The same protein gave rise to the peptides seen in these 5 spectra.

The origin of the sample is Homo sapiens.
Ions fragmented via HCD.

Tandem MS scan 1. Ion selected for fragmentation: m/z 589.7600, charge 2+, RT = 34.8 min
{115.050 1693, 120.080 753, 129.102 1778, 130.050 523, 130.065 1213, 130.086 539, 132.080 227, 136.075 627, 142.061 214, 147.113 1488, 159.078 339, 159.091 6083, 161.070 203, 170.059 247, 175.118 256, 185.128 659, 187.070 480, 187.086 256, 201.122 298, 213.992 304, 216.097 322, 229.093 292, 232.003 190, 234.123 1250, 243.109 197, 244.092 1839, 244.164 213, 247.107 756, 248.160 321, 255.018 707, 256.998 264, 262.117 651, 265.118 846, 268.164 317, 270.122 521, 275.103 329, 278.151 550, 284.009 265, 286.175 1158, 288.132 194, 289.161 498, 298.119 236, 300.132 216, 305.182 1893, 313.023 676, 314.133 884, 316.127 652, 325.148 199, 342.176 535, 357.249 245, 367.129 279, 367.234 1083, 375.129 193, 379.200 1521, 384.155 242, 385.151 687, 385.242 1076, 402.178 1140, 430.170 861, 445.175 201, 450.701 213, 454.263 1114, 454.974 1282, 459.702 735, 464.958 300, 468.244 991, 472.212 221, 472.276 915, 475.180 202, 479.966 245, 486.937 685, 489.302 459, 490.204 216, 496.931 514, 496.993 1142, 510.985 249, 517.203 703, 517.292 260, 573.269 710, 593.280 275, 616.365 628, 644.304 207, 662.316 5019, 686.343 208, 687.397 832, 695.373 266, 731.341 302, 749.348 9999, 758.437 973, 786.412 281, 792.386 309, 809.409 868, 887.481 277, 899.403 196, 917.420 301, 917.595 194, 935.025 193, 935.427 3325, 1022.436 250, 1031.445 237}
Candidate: GGEWSAPDTMK - very high, 99%
Ion assignments: 147.113: y1, 278.151: y2, 379.200: y3, 662.316: y6, 749.348: y7, 935.427: y8, 115.050: b2, 244.092: b3, 430.170: b4, 517.203: b5, 129.102: y1-H2O, 130.086: y1-NH3, 573.269: y5-H2O, 644.304: y6-H2O, 731.341: y7-H2O, 917.420: y8-H2O, 459.702: y8-NH3²⁺, 216.097: a3, 402.178: a4, 159.078: internal-SA, 187.070: internal-GE, 288.132: internal-EW-CO, 298.119: internal-EW-H2O, 314.133: internal-PDT, 316.127: internal-EW, 445.175: internal-PDTM, 159.091: imm W

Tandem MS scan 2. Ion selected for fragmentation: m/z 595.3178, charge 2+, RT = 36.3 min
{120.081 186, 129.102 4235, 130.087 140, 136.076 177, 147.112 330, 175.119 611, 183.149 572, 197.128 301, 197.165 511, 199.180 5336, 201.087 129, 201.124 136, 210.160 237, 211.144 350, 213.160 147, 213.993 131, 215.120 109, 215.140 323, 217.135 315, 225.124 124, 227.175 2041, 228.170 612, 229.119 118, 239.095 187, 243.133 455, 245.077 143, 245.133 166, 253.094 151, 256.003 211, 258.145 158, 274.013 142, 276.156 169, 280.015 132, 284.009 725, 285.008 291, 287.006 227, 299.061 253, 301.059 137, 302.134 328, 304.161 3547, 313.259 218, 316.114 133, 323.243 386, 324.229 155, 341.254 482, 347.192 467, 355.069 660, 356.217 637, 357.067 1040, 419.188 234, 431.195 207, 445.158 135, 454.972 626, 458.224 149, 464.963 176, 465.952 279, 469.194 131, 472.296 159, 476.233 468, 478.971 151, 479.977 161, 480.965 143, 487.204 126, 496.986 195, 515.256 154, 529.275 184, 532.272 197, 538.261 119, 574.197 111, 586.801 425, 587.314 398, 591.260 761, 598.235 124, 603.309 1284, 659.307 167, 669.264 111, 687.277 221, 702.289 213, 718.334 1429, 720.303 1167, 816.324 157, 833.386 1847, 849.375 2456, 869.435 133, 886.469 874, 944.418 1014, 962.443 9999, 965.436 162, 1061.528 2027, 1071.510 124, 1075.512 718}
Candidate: KVIMDALDER - very high, 99%
Ion assignments: 175.119: y1, 304.161: y2, 419.188: y3, 532.272: y4, 603.309: y5, 718.334: y6, 849.375: y7, 1061.528: y9, 228.170: b2, 341.254: b3, 472.296: b4, 886.469: b8, 210.160: b2-H2O, 211.144: b2-NH3, 323.243: b3-H2O, 324.229: b3-NH3, 869.435: b8-NH3, 313.259: a3, 586.801: p-NH3²⁺, 201.124: internal-LD-CO, 213.160: internal-VI, 217.135: internal-IM-CO, 229.119: internal-LD, 245.077: internal-DE, 245.133: internal-IM, 431.195: internal-IMDA

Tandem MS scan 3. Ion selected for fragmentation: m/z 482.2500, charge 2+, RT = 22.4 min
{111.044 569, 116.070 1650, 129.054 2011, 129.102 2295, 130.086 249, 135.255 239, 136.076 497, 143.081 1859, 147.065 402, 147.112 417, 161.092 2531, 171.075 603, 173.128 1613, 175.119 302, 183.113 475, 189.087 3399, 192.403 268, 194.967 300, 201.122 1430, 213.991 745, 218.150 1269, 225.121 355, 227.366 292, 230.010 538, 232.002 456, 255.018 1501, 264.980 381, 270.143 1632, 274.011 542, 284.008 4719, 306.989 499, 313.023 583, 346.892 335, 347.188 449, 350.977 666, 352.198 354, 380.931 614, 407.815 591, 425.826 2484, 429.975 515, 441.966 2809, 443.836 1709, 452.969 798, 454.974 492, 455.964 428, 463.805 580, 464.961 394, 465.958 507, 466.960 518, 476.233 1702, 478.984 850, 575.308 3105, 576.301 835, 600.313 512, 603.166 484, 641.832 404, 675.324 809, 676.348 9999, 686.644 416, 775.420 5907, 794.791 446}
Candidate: STVTVEEAK - high, 90%
Ion assignments: 147.112: y1, 218.150: y2, 347.188: y3, 476.233: y4, 575.308: y5, 676.348: y6, 775.420: y7, 189.087: b2, 129.102: y1-H2O, 130.086: y1-NH3, 201.122: y2-NH3, 171.075: b2-H2O, 270.143: b3-H2O, 161.092: a2

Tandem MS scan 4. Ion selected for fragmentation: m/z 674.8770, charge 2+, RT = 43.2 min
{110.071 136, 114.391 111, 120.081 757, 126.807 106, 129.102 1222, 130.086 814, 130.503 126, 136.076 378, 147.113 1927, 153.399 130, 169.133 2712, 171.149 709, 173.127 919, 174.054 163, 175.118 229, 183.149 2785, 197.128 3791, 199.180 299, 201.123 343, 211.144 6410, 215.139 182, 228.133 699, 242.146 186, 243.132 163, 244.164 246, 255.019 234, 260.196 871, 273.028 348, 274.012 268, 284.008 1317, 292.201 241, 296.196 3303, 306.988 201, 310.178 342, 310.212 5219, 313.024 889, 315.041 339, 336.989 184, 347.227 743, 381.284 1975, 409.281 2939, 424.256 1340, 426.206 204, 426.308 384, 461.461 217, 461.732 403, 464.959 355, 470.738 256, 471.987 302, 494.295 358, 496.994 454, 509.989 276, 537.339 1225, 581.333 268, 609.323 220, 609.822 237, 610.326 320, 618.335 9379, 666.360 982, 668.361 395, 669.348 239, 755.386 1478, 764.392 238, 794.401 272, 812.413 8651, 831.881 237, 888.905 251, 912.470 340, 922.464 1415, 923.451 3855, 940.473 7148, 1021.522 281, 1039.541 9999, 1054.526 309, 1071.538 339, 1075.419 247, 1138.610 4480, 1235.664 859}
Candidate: LPVVQGSSSFSLK - very high, 99%
Ion assignments: 147.113: y1, 260.196: y2, 347.227: y3, 494.295: y4, 581.333: y5, 668.361: y6, 755.386: y7, 812.413: y8, 940.473: y9, 470.738: y9²⁺, 1039.541: y10, 1138.610: y11, 1235.664: y12, 618.335: y12²⁺, 211.144: b2, 310.212: b3, 409.281: b4, 537.339: b5, 129.102: y1-H2O, 130.086: y1-NH3, 794.401: y8-H2O, 922.464: y9-H2O, 923.451: y9-NH3, 461.732: y9-H2O²⁺, 1021.522: y10-H2O, 609.323: y12-H2O²⁺, 609.822: y12-NH3²⁺, 292.201: b3-H2O, 1071.538: b11-H2O, 183.149: a2, 381.284: a4, 666.360: p-NH3²⁺, 169.133: internal-PV-CO, 173.127: internal-SL-CO, 197.128: internal-PV, 201.123: internal-SL, 228.133: internal-VQ, 296.196: internal-PVV, 424.256: internal-PVVQ, 120.081: imm F, 610.326: y12-NH3²⁺+i

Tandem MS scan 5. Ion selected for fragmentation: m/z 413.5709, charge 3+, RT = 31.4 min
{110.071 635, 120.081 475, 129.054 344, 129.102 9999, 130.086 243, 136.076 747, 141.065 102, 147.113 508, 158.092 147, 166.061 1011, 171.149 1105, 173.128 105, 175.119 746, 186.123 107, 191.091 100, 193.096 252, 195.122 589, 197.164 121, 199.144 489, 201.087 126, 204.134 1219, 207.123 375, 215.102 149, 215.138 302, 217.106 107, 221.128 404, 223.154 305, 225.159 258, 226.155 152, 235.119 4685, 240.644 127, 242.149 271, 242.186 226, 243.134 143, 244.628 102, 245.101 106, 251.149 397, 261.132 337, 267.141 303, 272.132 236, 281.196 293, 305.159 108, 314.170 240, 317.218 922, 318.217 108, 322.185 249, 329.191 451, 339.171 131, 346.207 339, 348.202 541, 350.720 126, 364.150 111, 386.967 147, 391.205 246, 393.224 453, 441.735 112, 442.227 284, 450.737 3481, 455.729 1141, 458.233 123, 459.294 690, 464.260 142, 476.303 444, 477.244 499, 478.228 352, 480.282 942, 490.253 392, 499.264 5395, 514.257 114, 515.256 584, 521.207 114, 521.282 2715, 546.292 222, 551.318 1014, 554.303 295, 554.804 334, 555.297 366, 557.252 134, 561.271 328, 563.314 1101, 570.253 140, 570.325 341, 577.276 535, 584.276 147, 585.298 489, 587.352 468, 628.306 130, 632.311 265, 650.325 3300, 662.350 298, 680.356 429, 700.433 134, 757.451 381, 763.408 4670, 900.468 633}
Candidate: LKPHLEGAAFR - very high, 99%
Ion assignments: 175.119: y1, 322.185: y2, 393.224: y3, 464.260: y4, 521.282: y5, 650.325: y6, 763.408: y7, 900.468: y8, 450.737: y8²⁺, 499.264: y9²⁺, 563.314: y10²⁺, 242.186: b2, 158.092: y1-NH3, 305.159: y2-NH3, 632.311: y6-H2O, 441.735: y8-H2O²⁺, 442.227: y8-NH3²⁺, 490.253: y9-H2O²⁺, 554.303: y10-H2O²⁺, 225.159: b2-NH3, 207.123: internal-PH-CO, 215.138: internal-LE-CO, 223.154: internal-HL-CO, 226.155: internal-KP, 235.119: internal-PH, 243.134: internal-LE, 251.149: internal-HL, 348.202: internal-PHL, 477.244: internal-PHLE, 110.071: imm H, 120.081: imm F, 554.804: y10-H2O²⁺+i

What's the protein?
Tripartite motif-containing protein 29 (TRIM29, Q14134).

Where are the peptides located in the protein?
LKPHLEGAAFR (199-209), STVTVEEAK (256-264), KVIMDALDER (344-353), GGEWSAPDTMK (459-469), LPVVQGSSSFSLK (530-542).

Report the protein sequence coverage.
9%, that is 54 of 588 residues.